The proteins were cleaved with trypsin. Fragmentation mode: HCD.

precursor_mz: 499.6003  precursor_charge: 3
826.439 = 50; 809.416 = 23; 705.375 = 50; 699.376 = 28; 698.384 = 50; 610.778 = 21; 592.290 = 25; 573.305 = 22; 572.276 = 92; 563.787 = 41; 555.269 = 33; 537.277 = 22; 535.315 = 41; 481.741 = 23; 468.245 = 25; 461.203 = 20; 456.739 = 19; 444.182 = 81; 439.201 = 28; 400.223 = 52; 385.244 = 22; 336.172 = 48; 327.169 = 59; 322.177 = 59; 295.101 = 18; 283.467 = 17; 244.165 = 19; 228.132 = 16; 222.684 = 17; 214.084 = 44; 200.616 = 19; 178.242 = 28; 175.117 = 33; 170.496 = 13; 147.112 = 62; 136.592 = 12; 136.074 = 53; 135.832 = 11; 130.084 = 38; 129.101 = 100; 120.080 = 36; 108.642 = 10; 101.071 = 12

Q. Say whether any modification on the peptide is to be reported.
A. Modified: yes (deamidation on N2).

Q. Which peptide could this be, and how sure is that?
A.
- RN[Deamidated]GDKVQYFQIK (0.95)

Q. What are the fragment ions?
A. 129.101 (y(1)-H2O), 572.276 (b(5)), 444.182 (b(4)), 147.112 (y(1)), 327.169 (b(6)-H2O 2+), 136.074 (Y immonium), 826.439 (y(6)), 698.384 (y(5)), 336.172 (b(6) 2+), 214.084 (b(4)-NH3 2+), 535.315 (y(4)), 130.084 (y(1)-NH3), 120.080 (F immonium), 555.269 (b(9) 2+), 809.416 (y(6)-NH3), 481.741 (b(8) 2+), 610.778 (b(10)-NH3 2+), 228.132 (VQ internal), 101.071 (Q immonium)

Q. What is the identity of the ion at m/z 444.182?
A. m/z: 444.182 | Ion: b(4) | Description: the first 4 residues (RNGD), charge 1+

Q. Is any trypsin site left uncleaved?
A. 2, C-terminal to R1 and K5.

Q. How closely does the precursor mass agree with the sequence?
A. The theoretical value, m/z 499.6001, yields a relative error of +0.5 ppm.